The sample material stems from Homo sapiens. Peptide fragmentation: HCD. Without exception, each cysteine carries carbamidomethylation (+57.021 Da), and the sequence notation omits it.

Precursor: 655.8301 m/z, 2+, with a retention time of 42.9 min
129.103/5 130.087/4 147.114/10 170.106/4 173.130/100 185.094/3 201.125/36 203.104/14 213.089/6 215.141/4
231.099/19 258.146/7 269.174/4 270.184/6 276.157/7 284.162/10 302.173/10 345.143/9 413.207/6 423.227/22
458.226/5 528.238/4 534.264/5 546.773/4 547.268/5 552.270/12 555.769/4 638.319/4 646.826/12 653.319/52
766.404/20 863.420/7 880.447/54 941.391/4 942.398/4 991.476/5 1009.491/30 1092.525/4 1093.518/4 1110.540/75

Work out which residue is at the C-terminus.
Lysine, i.e. K.

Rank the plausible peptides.
1. SLTENITEFEK | confident, 99%

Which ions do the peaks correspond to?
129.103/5 [y1-H2O+] 130.087/4 [y1-NH3+] 147.114/10 [y1+] 170.106/4 [unassigned] 173.130/100 [a2+] 185.094/3 [unassigned] 201.125/36 [b2+] 203.104/14 [internal TE-CO] 213.089/6 [internal TE-H2O] 215.141/4 [internal LT]
231.099/19 [internal TE] 258.146/7 [y2-H2O+] 269.174/4 [unassigned] 270.184/6 [unassigned] 276.157/7 [y2+] 284.162/10 [b3-H2O+] 302.173/10 [b3+] 345.143/9 [internal TEN] 413.207/6 [b4-H2O+] 423.227/22 [y3+]
458.226/5 [internal LTEN] 528.238/4 [b5-NH3+] 534.264/5 [y4-H2O+] 546.773/4 [y9-H2O++] 547.268/5 [unassigned] 552.270/12 [y4+] 555.769/4 [y9++] 638.319/4 [unassigned] 646.826/12 [precursor-H2O++] 653.319/52 [y5+]
766.404/20 [y6+] 863.420/7 [y7-NH3+] 880.447/54 [y7+] 941.391/4 [unassigned] 942.398/4 [unassigned] 991.476/5 [y8-H2O+] 1009.491/30 [y8+] 1092.525/4 [y9-H2O+] 1093.518/4 [y9-NH3+] 1110.540/75 [y9+]

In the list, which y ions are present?
y1, y2, y3, y4, y5, y6, y7, y8 and y9.

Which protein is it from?
Integrin beta-8 (ITGB8, P26012), residues 229 to 239.

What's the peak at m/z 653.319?
Peak m/z 653.319 -> y5+: the last 5 residues (TEFEK), charge 1+.

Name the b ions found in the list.
b2 and b3.